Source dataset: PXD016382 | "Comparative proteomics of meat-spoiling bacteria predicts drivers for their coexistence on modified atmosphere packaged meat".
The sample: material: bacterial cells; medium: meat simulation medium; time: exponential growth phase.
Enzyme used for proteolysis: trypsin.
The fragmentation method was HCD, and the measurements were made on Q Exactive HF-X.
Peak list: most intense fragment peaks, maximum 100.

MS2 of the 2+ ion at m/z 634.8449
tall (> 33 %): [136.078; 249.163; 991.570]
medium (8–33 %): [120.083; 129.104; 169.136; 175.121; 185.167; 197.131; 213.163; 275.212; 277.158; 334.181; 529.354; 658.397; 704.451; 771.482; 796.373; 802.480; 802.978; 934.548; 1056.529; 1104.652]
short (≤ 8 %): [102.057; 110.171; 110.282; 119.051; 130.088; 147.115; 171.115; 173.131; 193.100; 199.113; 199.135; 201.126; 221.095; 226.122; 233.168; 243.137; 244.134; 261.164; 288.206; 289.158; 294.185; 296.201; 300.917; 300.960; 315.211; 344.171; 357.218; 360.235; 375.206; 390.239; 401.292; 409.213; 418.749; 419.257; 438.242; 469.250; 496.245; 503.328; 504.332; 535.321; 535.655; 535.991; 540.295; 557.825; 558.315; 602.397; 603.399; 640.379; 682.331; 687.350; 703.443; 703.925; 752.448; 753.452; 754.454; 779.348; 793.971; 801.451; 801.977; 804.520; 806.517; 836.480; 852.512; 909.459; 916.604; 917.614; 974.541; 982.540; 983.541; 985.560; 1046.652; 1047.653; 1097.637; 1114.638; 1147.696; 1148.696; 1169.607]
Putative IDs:
#1 VLFINWSDFK	almost certain, 99%
Modified residues: none
Precursor error: +11.9 ppm
Matched intensity: 17%
Bonds covered: 9 of 9
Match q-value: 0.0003
Neutral mass: 1267.675 Da
Order not fixed by the main ion series: none
Ion assignments:
277.16: y2-NH3
185.17: a2
213.16: b2
1056.53: y8
129.10: y1-H2O
796.37: y6
120.08: F immonium
909.46: y7
294.19: y2
147.12: y1
682.33: y5
496.25: y4
360.24: b3
130.09: y1-NH3
1169.61: y9
409.21: y3
779.35: y6-NH3